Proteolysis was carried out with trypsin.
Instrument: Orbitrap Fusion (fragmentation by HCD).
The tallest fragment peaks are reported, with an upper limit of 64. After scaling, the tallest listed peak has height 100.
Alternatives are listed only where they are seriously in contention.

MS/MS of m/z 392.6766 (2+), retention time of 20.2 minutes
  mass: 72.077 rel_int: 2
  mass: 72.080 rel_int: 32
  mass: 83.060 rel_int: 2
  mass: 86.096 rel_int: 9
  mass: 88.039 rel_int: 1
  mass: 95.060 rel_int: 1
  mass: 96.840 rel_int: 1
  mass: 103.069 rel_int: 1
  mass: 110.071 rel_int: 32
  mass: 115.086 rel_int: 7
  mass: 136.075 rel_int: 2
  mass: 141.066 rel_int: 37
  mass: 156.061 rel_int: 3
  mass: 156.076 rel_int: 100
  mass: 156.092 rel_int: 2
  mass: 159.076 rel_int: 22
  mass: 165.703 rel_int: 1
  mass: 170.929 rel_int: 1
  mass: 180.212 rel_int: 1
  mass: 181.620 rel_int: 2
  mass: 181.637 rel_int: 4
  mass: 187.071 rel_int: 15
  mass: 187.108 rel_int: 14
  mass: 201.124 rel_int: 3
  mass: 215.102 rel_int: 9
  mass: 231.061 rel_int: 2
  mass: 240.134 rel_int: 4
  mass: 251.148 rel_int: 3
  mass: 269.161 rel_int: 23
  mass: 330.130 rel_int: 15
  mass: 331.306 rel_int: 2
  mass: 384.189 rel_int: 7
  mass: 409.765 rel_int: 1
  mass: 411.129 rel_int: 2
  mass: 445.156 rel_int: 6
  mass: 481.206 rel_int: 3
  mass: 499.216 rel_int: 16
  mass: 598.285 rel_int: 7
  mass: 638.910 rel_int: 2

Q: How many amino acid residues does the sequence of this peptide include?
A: Residue count: 7.

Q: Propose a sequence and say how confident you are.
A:
* ADVDDIH (0.99)

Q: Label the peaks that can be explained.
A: y1 = 156.076 | y2 = 269.161 | y3 = 384.189 | y4 = 499.216 | y5 = 598.285 | b2 = 187.071 | y2-H2O = 251.148 | y4-H2O = 481.206 | a2 = 159.076 | DV-CO internal = 187.108 | DV internal = 215.102 | DD internal = 231.061 | DVD internal = 330.130 | DVDD internal = 445.156 | immonium V = 72.080 | immonium L/I = 86.096 | immonium D = 88.039 | immonium H = 110.071

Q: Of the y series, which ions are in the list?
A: y1, y2, y3, y4 and y5.